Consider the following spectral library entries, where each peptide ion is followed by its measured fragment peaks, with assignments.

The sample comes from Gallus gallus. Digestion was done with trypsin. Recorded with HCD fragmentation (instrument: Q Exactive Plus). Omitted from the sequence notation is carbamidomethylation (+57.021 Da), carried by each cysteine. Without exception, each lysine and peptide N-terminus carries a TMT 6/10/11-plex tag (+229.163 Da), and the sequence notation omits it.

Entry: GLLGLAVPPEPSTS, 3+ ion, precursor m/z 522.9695
102.055: 17 = imm(E)
106.050: 15 = y1
110.072: 11
120.081: 35
189.086: 23 = y2-H2O
195.113: 19
227.102: 26
230.170: 84 = cleaved tag
301.058: 14
315.256: 13
324.154: 41 = PPE internal
339.657: 11
343.253: 35
376.274: 38
391.179: 19 = y4
400.275: 17 = b2
433.234: 11
433.296: 54
442.322: 10
475.343: 23
490.228: 16
513.357: 29 = b3
518.282: 15
529.318: 13
530.800: 11
566.286: 22
566.790: 39
570.379: 63 = b4
655.470: 22 = a5
676.386: 21
683.462: 78 = b5
684.456: 24
700.428: 11
704.370: 20
704.884: 15
705.398: 14
714.333: 32 = y7
754.500: 100 = b6
853.564: 26 = b7
888.593: 11
Assignment confidence: 0.98